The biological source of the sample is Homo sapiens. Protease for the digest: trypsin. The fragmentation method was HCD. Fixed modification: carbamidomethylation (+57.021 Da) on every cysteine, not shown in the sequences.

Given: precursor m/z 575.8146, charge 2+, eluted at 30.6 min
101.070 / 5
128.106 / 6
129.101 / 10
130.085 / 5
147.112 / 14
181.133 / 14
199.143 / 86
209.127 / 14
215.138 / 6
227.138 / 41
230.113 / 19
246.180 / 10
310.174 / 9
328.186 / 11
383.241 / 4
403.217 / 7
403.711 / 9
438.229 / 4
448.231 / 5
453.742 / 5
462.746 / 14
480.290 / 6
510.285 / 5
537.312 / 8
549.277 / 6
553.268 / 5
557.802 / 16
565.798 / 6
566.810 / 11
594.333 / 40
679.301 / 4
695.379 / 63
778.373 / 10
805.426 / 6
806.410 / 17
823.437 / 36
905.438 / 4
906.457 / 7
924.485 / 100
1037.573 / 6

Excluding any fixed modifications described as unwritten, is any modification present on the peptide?
Yes. Modification entry: acetylation on the N-terminus.

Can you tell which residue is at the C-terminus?
Lysine, i.e. K.

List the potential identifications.
[Acetyl]-ALTQTGGPHVK (confidence 99%)

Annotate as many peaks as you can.
924.485 is y9 | 199.143 is a2 | 695.379 is y7 | 227.138 is b2 | 594.333 is y6 | 823.437 is y8 | 230.113 is int TQ | 806.410 is y8-17 | 209.127 is b2-18 | 462.746 is y9^2+ | 147.112 is y1 | 566.810 is parent-18^2+ | 328.186 is b3 | 246.180 is y2 | 129.101 is y1-18 | 310.174 is b3-18 | 403.711 is y8-17^2+ | 537.312 is y5 | 403.217 is y8-18^2+ | 805.426 is y8-18 | 480.290 is y4 | 1037.573 is y10 | 215.138 is int LT | 130.085 is y1-17 | 510.285 is y10-18^2+ | 101.070 is immonium Q | 453.742 is y9-18^2+ | 438.229 is b4-18 | 905.438 is b9 | 383.241 is y3

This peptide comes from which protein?
Filamin-A (FLNA, P21333), residues 1284 to 1294.

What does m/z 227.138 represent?
The signal at m/z 227.138 is annotated b2: the first 2 residues (AL), charge 1+.

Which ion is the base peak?
m/z 924.485 is due to y9, that is, the last 9 residues (TQTGGPHVK), charge 1+.